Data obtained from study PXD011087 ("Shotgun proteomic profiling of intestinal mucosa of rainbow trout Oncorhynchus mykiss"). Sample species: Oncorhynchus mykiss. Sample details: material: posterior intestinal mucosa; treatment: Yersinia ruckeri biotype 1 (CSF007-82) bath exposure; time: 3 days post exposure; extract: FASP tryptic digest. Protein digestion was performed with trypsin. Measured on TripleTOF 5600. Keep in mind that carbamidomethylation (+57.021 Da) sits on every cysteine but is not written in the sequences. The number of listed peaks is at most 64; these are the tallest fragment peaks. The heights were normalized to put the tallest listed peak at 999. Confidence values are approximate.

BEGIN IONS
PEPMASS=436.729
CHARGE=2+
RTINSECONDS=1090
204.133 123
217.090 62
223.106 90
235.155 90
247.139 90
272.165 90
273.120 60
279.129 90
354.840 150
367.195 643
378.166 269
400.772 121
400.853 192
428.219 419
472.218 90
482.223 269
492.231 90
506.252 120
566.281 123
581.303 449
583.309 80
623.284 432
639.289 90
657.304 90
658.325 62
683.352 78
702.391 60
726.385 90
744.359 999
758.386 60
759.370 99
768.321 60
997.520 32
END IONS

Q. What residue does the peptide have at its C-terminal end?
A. Lysine, written K.

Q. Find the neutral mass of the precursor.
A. Mass (neutral) 871.443 Da, computed as (m/z − 1.00728) × 2.

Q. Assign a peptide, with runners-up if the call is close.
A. KYVDYGK
P(correct): 99%

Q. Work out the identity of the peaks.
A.
* 204.13 = y(2) +GK
* 367.20 = y(3) +Y
* 482.22 = y(4) +D
* 581.30 = y(5) +V
* 744.36 = y(6) +Y
* 506.25 = b(4)
* 428.22 = parent-NH3++
* 378.17 = internal YVD

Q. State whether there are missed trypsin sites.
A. After K1; 1 in total.

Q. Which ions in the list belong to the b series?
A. b4.